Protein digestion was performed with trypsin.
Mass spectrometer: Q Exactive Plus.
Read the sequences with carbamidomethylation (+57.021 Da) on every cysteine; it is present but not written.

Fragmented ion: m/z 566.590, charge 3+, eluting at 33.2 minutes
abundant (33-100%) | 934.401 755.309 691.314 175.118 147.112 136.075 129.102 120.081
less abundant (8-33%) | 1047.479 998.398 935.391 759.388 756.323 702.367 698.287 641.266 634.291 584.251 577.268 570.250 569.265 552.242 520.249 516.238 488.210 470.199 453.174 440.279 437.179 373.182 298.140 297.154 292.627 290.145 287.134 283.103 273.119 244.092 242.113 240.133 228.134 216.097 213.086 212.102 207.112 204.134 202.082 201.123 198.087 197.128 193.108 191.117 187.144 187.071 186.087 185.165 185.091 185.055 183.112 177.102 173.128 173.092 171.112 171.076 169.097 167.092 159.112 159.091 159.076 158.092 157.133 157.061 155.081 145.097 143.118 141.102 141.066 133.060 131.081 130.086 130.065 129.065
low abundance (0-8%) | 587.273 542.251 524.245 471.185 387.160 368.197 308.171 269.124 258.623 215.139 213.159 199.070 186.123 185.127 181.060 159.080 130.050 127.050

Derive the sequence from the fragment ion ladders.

The 3+ precursor ion, m/z 566.590, has neutral mass 1696.748 Da.

y series, read from the C-terminus, starting from water plus a proton (19.018):
y1 175.118: +156.100 = R
y2 290.145: +115.027 = D
y3 437.179: +147.034 = M(+15.99)
y4 584.251: +147.072 = F
y5 641.266: +57.015 = G
y6 698.287: +57.021 = G
y7 755.309: +57.022 = G
y 998.398: +243.089 = maybe D + Q, or E + N, or G + W; order not shown
Going from the last y ion to the whole peptide (MH+): 699.36 = an open gap

b ladder, starting at 1.007 for a proton, read from the N-terminus:
b2 202.082: +201.075 = maybe N + S; order not shown
b3 273.119: +71.037 = A
b4 387.160: +114.041 = N
b5 488.210: +101.050 = T
b6 587.273: +99.063 = V

From b 587.273, y 998.398 and the neutral mass: 113.09 = L/I

From these steps alone: <201.075>ANTVL<243.089>GGGFM[Oxidation]DR. Read L as L or I.

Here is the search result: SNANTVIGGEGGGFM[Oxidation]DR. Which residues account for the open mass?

201.075 Da is SN, whose residues add up to 201.075.
243.089 Da is GGE, whose residues add up to 243.086.
Peptide mass: 1696.747 Da (calculated).

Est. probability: 99%
Marked peaks:
175.118: y1
290.145: y2
437.179: y3
584.251: y4
292.627: y4 2+
641.266: y5
698.287: y6
755.309: y7
471.185: y9 2+
998.398: y10
202.082: b2
273.119: b3
387.160: b4
488.210: b5
587.273: b6
158.092: y1-NH3
373.182: y3-CH4SO
520.249: y4-CH4SO
577.268: y5-CH4SO
634.291: y6-CH4SO
691.314: y7-CH4SO
934.401: y10-CH4SO
1047.479: y11-CH4SO
185.055: b2-NH3
470.199: b5-H2O
569.265: b6-H2O
570.250: b6-NH3
228.134: IGG internal
244.092: GGE internal
269.124: ANT-H2O internal
287.134: ANT internal
120.081: imm(F)